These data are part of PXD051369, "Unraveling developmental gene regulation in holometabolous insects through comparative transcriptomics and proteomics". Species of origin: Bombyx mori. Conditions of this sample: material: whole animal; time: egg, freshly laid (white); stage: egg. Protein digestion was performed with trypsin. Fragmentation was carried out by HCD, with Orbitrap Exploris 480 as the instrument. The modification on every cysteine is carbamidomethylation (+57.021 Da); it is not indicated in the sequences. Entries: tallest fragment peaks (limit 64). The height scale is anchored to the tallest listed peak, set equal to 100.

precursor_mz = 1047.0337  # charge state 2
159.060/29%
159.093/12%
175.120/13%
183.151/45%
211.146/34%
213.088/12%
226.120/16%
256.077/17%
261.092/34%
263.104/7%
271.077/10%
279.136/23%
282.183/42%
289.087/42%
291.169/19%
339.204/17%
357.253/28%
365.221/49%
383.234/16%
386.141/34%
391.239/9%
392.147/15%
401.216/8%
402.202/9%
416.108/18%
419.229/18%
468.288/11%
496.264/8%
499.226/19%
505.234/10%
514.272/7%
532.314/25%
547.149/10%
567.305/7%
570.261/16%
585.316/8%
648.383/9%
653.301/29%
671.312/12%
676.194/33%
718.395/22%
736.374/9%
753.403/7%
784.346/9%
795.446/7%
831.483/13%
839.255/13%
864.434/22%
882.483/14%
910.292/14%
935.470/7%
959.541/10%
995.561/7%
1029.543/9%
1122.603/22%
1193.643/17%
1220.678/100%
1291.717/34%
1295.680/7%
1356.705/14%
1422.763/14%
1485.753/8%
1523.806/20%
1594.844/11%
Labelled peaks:
- y3, 357.253
- y5, 648.383
- y6, 795.446
- y7, 882.483
- y8, 995.561
- y11, 1220.678
- y12, 1291.717
- y13, 1422.763
- y14, 1523.806
- y15, 1594.844
- b2, 289.087
- b3, 386.141
- b4, 499.226
- b5, 570.261
- b6, 671.312
- y4-NH3, 468.288
- y14-H2O²⁺, 753.403
- b2-H2O, 271.077
- b6-H2O, 653.301
- b7-H2O, 784.346
- a2, 261.092
- int APG, 226.120
- int PIA, 282.183
- int QPL, 339.204
- int PIAT, 383.234
- int PIATM, 514.272
- int PIATMA, 585.316
Peptide call: [Delta:H(2)C(2)]-DM[Oxidation]PIATMAPGALSFYQPLK [0.85] / other [0.15]
Modified residues: an acetaldehyde adduct on the N-terminus and oxidation on M2; Calculated monoisotopic mass: 2092.0373 Da; Intensity explained: 48%; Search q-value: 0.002; Observed mass: 2092.053 Da